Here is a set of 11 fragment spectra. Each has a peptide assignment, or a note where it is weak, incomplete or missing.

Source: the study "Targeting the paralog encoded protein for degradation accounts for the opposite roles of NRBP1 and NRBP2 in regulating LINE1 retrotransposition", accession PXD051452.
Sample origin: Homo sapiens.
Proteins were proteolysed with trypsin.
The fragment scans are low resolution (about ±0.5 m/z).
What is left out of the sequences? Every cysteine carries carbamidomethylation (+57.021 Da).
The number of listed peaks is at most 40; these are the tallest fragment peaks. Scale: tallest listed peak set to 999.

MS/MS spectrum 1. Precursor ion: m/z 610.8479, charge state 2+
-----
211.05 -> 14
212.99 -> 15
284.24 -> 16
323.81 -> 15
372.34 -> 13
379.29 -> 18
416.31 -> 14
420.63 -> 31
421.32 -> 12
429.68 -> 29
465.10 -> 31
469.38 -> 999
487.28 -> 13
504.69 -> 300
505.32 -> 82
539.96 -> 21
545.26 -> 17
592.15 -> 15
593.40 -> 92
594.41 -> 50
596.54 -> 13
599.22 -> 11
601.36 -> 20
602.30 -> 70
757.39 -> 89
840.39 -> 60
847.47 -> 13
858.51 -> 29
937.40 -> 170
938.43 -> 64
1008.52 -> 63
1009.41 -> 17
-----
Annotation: 840.39 [y7] | 420.63 [y7++] | 937.40 [y8 +P] | 469.38 [y8++] | 1008.52 [y9 +A] | 504.69 [y9++] | 938.43 [y8 isotope] | 1009.41 [y9 isotope]
Ranked matches:
- VLAPPPEE[+14.0157]VQK, 0.45
- VLAPPPE[+14.0157]EVQK, 0.45
The doubt is over which residue is modified.
Source protein: Nuclear receptor-binding protein 2 (NRBP2, Q9NSY0)
Position in protein: 396-406

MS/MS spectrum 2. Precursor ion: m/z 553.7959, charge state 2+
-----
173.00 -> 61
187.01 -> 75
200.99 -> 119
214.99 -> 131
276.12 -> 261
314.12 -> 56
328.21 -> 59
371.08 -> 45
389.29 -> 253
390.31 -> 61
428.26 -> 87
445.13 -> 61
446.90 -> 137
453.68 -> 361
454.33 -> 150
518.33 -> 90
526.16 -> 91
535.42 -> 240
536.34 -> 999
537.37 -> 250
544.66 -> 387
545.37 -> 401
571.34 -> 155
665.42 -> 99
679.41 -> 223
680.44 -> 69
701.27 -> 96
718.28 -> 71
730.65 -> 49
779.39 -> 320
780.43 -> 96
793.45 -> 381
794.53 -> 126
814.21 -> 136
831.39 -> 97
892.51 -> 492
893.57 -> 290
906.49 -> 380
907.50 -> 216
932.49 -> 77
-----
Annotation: 276.12 [y2 +TR] | 389.29 [y3 +L] | 536.34 [y4 +F] | 679.41 [y5 +E[+14.0157]] | 793.45 [y6 +N] | 906.49 [y7 +L] | 453.68 [y7++] | 200.99 [b2 +AE] | 314.12 [b3 +L] | 428.26 [b4 +N] | 571.34 [b5 +E[+14.0157]] | 718.28 [b6 +F] | 831.39 [b7 +L] | 932.49 [b8 +T] | 701.27 [b6-NH3] | 173.00 [a2] | 518.33 [y4-H2O or y8++] | 544.66 [parent-H2O++] | 390.31 [y3 isotope] | 537.37 [y4 isotope] | 680.44 [y5 isotope] | 794.53 [y6 isotope] | 907.50 [y7 isotope]
Ranked matches:
- AELNE[+14.0157]FLTR, 0.85
- AE[+14.0157]LNEFLTR, 0.05
The doubt is over which residue is modified.
Chemical formula: C49H79N13O16
Source protein: Small ribosomal subunit protein uS3 (RPS3, P23396)
Position in protein: 19-27
Order not shown by the fragments: A1-E2

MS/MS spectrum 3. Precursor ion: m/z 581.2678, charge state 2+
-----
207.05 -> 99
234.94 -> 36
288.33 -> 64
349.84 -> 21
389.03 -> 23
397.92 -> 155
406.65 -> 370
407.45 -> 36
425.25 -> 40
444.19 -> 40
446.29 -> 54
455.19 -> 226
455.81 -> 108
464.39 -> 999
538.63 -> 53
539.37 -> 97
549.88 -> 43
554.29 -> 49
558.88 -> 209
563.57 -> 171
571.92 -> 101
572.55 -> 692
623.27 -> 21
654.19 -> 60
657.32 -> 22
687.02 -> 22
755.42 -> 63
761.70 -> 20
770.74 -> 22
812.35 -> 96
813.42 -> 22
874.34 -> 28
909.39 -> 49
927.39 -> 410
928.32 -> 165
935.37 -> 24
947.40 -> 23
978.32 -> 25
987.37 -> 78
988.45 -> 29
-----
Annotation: 288.33 [y2 +IR] | 425.25 [y3 +H] | 539.37 [y4 +N] | 654.19 [y5 +D] | 755.42 [y6 +T] | 812.35 [y7 +G] | 406.65 [y7++] | 927.39 [y8 +N[+0.9840]] | 464.39 [y8++] | 234.94 [b2 +SF] | 623.27 [b6] | 874.34 [b8 +NH] | 987.37 [b9 +I] | 397.92 [y7-H2O++] | 909.39 [y8-H2O] | 455.19 [y8-H2O++] | 389.03 [b4-H2O] | 207.05 [a2] | 572.55 [parent-H2O++] | 813.42 [y7 isotope] | 928.32 [y8 isotope] | 988.45 [b9 isotope]
Ranked matches:
- SFN[+0.9840]GTDNHIR, 0.99
Chemical formula: C48H72N16O18
Source protein: Protein FAM83B (FAM83B, Q5T0W9)
Position in protein: 466-475
Order not shown by the fragments: S1-F2

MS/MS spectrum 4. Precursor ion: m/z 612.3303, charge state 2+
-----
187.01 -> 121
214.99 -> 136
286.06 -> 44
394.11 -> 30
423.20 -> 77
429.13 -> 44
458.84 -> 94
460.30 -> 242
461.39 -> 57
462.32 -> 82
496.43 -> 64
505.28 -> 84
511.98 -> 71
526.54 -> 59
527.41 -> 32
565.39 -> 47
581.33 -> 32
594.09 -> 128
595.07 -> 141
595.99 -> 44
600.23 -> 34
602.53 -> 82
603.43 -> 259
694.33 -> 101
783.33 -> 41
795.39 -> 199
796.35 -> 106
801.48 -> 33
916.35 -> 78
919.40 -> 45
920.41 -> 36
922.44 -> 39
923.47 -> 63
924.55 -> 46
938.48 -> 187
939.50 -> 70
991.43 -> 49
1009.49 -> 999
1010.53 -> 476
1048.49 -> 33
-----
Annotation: 423.20 [y3 +YLK] | 565.39 [y5 +AA] | 694.33 [y6 +E] | 795.39 [y7 +T] | 938.48 [y8 +E[+14.0157]] | 1009.49 [y9 +A] | 505.28 [y9++] | 214.99 [b2 +TI] | 286.06 [b3 +A] | 429.13 [b4 +E[+14.0157]] | 801.48 [b8] | 991.43 [y9-H2O] | 783.33 [b8-H2O] | 187.01 [a2] | 603.43 [parent-H2O++] | 796.35 [y7 isotope] | 939.50 [y8 isotope] | 1010.53 [y9 isotope]
Ranked matches:
- TIAE[+14.0157]TEAAYLK, 0.90
Chemical formula: C55H90N12O19
Source protein: Microtubule nucleation factor SSNA1 (SSNA1, O43805)
Position in protein: 74-84
Order not shown by the fragments: T1-I2, Y9-K11

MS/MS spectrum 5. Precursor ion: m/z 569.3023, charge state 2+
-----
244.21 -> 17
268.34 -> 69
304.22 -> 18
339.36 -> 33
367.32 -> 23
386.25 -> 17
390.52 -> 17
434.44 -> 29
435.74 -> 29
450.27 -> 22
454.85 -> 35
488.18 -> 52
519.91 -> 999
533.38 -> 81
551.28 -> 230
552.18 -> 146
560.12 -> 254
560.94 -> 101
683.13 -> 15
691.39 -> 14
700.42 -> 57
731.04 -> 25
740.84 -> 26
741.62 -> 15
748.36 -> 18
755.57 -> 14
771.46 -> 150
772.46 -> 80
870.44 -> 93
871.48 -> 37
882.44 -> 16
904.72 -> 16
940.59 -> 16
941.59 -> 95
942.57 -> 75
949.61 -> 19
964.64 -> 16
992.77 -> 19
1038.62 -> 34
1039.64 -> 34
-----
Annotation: 700.42 [y5] | 771.46 [y6 +A] | 870.44 [y7 +V] | 435.74 [y7++] | 941.59 [y8 +A] | 1038.62 [y9 +P] | 519.91 [y9++] | 268.34 [b3 +VPA] | 367.32 [b4 +V] | 339.36 [a4] | 560.12 [parent-H2O++] | 772.46 [y6 isotope] | 871.48 [y7 isotope]
Ranked matches:
- VPAVANYIM[+31.9898]K, 0.85
Chemical formula: C51H84N12O15S
Source protein: Activity-dependent neuroprotector homeobox protein (ADNP, Q9H2P0)
Position in protein: 474-483
Order not shown by the fragments: N6-K10

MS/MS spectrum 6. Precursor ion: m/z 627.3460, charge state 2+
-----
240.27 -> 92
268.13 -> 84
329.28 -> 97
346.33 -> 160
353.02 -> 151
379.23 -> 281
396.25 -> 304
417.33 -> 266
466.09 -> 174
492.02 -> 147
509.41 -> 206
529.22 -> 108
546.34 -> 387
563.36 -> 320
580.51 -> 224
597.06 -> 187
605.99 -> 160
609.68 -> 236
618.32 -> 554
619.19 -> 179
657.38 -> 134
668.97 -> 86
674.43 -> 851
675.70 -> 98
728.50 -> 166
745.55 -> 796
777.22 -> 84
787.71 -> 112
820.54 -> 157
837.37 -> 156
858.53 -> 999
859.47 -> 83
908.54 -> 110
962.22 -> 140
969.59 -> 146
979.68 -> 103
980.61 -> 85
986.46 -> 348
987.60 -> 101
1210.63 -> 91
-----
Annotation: 346.33 [y3 +AQK] | 417.33 [y4 +A] | 546.34 [y5 +E] | 674.43 [y6 +Q] | 745.55 [y7 +A] | 858.53 [y8 +L] | 986.46 [y9 +Q] | 268.13 [b2 +[+26.0157]-QL] | 396.25 [b3 +Q] | 509.41 [b4 +L] | 580.51 [b5 +A] | 908.54 [b8 +QEA] | 979.68 [b9 +A] | 329.28 [y3-NH3] | 657.38 [y6-NH3] | 728.50 [y7-NH3] | 969.59 [y9-NH3] | 379.23 [b3-NH3] | 563.36 [b5-NH3] | 820.54 [b7-NH3] | 240.27 [a2] | 618.32 [parent-H2O++] | 859.47 [y8 isotope] | 987.60 [y9 isotope]
Ranked matches:
- [+26.0157]-QLQLAQEAAQK, 0.85
Source protein: Plectin (PLEC, Q15149)
Position in protein: 2172-2182
Order not shown by the fragments: Q1-L2, Q10-K11

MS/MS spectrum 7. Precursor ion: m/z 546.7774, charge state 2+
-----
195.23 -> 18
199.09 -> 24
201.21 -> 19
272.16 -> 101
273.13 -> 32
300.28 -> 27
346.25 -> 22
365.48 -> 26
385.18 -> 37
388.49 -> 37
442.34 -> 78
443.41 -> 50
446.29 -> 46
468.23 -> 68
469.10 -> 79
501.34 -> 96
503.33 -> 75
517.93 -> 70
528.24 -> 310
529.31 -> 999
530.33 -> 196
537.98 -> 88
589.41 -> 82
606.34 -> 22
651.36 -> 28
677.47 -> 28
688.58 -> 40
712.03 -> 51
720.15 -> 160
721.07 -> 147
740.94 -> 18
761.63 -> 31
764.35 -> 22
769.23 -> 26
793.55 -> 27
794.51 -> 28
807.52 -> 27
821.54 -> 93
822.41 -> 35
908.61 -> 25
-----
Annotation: 272.16 [y2 +PR] | 385.18 [y3 +I] | 442.34 [y4 +G] | 589.41 [y5 +F] | 807.52 [y6 +W[+31.9898]] | 908.61 [y7 +T] | 503.33 [y8++ +P] | 651.36 [b5] | 821.54 [b7 +GI] | 537.98 [parent-H2O++] | 822.41 [b7 isotope]
Ranked matches:
- SPTW[+31.9898]FGIPR, 0.85
Chemical formula: C51H73N13O14
Source protein: General transcription factor II-I (GTF2I, P78347)
Position in protein: 620-628
Order not shown by the fragments: P8-R9

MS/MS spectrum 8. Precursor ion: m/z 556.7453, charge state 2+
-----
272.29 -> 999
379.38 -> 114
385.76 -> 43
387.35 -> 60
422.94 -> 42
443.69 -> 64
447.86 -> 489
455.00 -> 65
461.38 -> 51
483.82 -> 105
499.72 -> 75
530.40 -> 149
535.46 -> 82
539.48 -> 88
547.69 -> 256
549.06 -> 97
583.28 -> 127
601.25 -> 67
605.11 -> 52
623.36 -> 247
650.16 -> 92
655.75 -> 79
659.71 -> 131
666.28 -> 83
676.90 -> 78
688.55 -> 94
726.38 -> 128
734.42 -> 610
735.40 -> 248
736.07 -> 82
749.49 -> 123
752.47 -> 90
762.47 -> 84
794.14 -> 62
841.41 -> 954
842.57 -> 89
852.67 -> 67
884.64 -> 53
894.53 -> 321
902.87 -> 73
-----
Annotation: 272.29 [y2 +PR] | 387.35 [y3 +D] | 530.40 [y4 +E[+14.0157]] | 734.42 [y6 +GF] | 894.53 [y7 +C] | 447.86 [y7++] | 379.38 [b3 +AFC] | 583.28 [b5 +GF] | 726.38 [b6 +E[+14.0157]] | 841.41 [b7 +D] | 547.69 [parent-H2O++] | 735.40 [y6 isotope] | 842.57 [b7 isotope]
Ranked matches:
- AFCGFE[+14.0157]DPR, 0.90
Chemical formula: C49H69N13O15S
Source protein: Plectin (PLEC, Q15149)
Position in protein: 4492-4500
Order not shown by the fragments: A1-F2, G4-F5, P8-R9

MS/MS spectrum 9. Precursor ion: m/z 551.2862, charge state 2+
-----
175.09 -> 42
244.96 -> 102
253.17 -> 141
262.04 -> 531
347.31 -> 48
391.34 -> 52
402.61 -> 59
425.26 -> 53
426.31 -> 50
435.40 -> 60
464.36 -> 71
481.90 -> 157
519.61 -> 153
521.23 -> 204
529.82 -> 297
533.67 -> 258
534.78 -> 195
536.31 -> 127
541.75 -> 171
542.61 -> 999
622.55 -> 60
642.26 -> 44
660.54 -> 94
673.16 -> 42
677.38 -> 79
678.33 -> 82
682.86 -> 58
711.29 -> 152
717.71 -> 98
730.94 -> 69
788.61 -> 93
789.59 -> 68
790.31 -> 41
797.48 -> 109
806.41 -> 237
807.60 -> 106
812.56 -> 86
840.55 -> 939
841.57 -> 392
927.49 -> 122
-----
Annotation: 175.09 [y1 +R] | 262.04 [y2 +S] | 391.34 [y3 +E] | 677.38 [y6 +QGT] | 806.41 [y7 +E] | 481.90 [y8++ +R] | 425.26 [b3 +[+26.0157]-LRE] | 711.29 [b6 +QGT] | 840.55 [b7 +E] | 927.49 [b8 +S] | 464.36 [b8++] | 536.31 [b4-NH3] | 812.56 [a7] | 542.61 [parent-H2O++] | 807.60 [y7 isotope] | 841.57 [b7 isotope]
Ranked matches:
- [+26.0157]-LREQGTESR, 0.85
Source protein: Lamina-associated polypeptide 2, isoform alpha (TMPO, P42166)
Position in protein: 149-157
Order not shown by the fragments: Q4-T6

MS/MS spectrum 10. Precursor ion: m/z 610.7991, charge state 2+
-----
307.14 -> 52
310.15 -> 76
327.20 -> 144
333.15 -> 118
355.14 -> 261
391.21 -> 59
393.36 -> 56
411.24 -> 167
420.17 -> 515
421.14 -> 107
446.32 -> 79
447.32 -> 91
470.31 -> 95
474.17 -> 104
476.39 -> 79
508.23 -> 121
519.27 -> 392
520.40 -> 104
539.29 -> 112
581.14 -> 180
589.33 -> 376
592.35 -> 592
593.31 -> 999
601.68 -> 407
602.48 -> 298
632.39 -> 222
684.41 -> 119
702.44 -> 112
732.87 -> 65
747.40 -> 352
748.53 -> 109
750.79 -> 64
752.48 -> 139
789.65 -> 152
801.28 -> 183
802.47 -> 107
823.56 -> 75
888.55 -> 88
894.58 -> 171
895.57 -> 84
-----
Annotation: 333.15 [y3 +GTR] | 420.17 [y4 +S] | 519.27 [y5 +V] | 632.39 [y6 +I] | 747.40 [y7 +D] | 894.58 [y8 +F] | 327.20 [b3 +[+26.0157]-EGN] | 474.17 [b4 +F] | 589.33 [b5 +D] | 702.44 [b6 +I] | 801.28 [b7 +V] | 888.55 [b8 +S] | 310.15 [b3-NH3] | 684.41 [b6-H2O] | 446.32 [a4] | 601.68 [parent-H2O++] | 421.14 [y4 isotope] | 520.40 [y5 isotope] | 748.53 [y7 isotope] | 802.47 [b7 isotope] | 895.57 [y8 isotope]
Ranked matches:
- [+26.0157]-EGNFDIVSGTR, 0.85
Source protein: Dolichol-phosphate mannosyltransferase subunit 1 (DPM1, O60762)
Position in protein: 137-147
Order not shown by the fragments: E1-N3, G9-R11

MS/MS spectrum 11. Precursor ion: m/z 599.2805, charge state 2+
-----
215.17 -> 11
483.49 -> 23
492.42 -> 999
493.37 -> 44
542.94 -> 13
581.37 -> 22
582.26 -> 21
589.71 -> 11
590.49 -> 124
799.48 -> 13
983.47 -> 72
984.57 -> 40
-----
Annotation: 983.47 [y8] | 492.42 [y8++] | 483.49 [y8-H2O++] | 590.49 [parent-H2O++] | 984.57 [y8 isotope]
Ranked matches:
- LTPSGYEW[+31.9898]GR, 0.35